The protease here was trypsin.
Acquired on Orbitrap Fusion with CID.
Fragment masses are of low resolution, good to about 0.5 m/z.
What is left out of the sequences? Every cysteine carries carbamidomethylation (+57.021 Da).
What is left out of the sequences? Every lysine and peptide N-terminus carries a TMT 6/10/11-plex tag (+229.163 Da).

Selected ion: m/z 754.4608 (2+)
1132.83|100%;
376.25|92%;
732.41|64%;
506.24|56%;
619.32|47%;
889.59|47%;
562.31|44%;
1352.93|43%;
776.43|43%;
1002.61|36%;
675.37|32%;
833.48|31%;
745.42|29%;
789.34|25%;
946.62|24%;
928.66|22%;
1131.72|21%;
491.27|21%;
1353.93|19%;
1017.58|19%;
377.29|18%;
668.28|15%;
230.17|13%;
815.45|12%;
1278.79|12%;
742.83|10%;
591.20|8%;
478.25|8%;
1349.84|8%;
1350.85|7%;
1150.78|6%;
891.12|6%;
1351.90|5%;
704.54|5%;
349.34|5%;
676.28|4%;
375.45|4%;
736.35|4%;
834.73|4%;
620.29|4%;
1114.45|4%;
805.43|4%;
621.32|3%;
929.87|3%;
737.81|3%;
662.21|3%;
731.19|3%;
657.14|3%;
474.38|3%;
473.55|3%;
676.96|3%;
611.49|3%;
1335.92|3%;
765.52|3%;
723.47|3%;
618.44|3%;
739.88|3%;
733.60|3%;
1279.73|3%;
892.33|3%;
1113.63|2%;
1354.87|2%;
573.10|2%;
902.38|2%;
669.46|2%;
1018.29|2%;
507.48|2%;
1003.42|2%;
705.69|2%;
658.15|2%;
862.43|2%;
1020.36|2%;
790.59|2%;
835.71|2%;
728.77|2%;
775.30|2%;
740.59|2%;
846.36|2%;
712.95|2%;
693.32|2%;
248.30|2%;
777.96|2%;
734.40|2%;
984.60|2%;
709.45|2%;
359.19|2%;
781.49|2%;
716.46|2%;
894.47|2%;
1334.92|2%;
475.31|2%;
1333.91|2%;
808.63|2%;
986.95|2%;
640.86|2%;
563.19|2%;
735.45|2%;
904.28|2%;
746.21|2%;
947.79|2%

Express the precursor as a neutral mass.
(m/z − 1.00728) × 2 = 1506.907 Da.

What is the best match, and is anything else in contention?
FEILTLADK (confidence 0.99)

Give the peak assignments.
376.25 is y1, 491.27 is y2, 562.31 is y3, 675.37 is y4, 776.43 is y5, 889.59 is y6, 1002.61 is y7, 1131.72 is y8, 506.24 is b2, 619.32 is b3, 732.41 is b4, 833.48 is b5, 946.62 is b6, 1017.58 is b7, 359.19 is y1-NH3, 984.60 is y7-H2O, 1113.63 is y8-H2O, 815.45 is b5-H2O, 928.66 is b6-H2O, 478.25 is a2, 591.20 is a3, 805.43 is a5, 745.42 is precursor-H2O^2, 563.19 is y3+i, 620.29 is b3+i, 676.28 is y4+i, 733.60 is b4+i, 947.79 is b6+i, 1003.42 is y7+i